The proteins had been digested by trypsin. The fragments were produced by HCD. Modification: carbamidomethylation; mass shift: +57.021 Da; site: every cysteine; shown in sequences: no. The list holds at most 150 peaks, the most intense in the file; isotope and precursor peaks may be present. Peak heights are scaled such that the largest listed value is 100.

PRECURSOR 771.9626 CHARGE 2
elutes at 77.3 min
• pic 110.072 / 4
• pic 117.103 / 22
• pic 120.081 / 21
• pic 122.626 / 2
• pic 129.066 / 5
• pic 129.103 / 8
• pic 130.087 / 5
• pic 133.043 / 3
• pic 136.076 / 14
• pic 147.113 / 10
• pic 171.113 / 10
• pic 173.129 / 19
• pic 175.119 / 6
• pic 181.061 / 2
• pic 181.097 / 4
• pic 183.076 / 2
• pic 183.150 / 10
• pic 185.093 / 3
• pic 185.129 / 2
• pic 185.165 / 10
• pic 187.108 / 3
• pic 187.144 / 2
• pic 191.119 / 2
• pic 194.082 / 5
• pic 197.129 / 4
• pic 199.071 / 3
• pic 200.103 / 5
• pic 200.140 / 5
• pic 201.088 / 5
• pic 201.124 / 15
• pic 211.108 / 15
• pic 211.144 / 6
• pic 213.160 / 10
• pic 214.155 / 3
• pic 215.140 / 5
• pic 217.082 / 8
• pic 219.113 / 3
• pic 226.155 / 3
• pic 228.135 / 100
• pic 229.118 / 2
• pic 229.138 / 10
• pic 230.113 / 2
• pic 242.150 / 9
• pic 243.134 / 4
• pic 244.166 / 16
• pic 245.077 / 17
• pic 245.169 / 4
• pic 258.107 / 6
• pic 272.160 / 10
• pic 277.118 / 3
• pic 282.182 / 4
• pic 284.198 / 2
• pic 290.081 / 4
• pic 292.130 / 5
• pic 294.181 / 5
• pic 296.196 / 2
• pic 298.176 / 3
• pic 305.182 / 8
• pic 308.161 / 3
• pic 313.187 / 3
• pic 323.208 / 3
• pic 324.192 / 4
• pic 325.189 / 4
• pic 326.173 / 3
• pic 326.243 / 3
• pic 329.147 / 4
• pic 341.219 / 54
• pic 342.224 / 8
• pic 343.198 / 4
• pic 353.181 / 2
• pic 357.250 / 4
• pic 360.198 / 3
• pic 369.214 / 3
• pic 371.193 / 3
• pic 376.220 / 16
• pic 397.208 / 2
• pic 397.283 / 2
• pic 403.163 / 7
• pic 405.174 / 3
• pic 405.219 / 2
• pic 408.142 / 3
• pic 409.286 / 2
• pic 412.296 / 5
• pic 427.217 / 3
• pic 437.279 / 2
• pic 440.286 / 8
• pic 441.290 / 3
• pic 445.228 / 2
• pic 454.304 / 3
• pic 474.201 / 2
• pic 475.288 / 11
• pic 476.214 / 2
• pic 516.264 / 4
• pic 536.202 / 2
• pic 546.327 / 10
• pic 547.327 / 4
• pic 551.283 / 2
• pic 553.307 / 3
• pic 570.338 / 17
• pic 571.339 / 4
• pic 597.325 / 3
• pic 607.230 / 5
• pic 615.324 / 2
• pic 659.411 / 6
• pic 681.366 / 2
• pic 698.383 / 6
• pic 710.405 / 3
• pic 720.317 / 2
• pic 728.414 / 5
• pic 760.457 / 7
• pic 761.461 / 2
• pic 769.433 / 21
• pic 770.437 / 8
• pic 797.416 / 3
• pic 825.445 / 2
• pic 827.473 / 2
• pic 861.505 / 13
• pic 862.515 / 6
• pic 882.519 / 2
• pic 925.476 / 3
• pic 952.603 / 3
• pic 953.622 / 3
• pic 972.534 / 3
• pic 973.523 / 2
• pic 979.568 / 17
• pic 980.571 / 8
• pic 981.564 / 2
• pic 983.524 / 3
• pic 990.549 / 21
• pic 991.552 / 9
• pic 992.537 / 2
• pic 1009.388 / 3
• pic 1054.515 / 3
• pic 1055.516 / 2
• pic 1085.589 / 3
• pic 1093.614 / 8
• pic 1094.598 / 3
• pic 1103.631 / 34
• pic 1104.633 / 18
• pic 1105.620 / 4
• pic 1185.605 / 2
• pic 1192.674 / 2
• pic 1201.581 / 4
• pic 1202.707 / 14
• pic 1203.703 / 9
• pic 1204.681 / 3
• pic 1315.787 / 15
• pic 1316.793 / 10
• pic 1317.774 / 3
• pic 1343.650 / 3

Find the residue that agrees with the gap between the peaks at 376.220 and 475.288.
Peak-to-peak difference 99.068; matches valine (V), residue mass 99.068.

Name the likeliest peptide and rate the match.
VQLVIETTLAVAGTK
Estimated confidence: secure

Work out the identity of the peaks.
internal-AG = 129.066 | y1-H2O = 129.103 | y1-NH3 = 130.087 | y1 = 147.113 | internal-AV = 171.113 | internal-LA = 185.129 | internal-LV-CO = 185.165 | internal-TL-CO = 187.144 | internal-TL-H2O = 197.129 | a2 = 200.140 | b2-NH3 = 211.108 | internal-LV = 213.160 | internal-QL-CO = 214.155 | internal-TL = 215.140 | b2 = 228.135 | b2 iso1 = 229.138 | internal-AGT = 230.113 | internal-QL = 242.150 | internal-IE = 243.134 | internal-LAV = 284.198 | y3 = 305.182 | b3-H2O = 323.208 | b3-NH3 = 324.192 | internal-LVI = 326.243 | b3 = 341.219 | b3 iso1 = 342.224 | y4 = 376.220 | b4 = 440.286 | b4 iso1 = 441.290 | internal-IETT = 445.228 | internal-QLVI = 454.304 | y5 = 475.288 | y6 = 546.327 | y6 iso1 = 547.327 | y7 = 659.411 | y8 = 760.457 | y8 iso1 = 761.461 | y9 = 861.505 | y9 iso1 = 862.515 | y10-H2O = 972.534 | y10-NH3 = 973.523 | y10 = 990.549 | y10 iso1 = 991.552 | y11 = 1103.631 | y11 iso1 = 1104.633 | y12 = 1202.707 | y12 iso1 = 1203.703 | y13 = 1315.787 | y13 iso1 = 1316.793
Looks chimeric with: DEYQALCELVNPIAQPLANR, 3+, precursor 772.06. Ions: y1 = 175.119 | b2 = 245.077 | y3 = 360.198 | b3 = 408.142 | b4 = 536.202 | y5 = 570.338 | b6 = 720.317 | y7 = 769.433 | y8 = 882.519 | y9 = 979.568 | b8 = 1009.388 | y10 = 1093.614 | y11 = 1192.674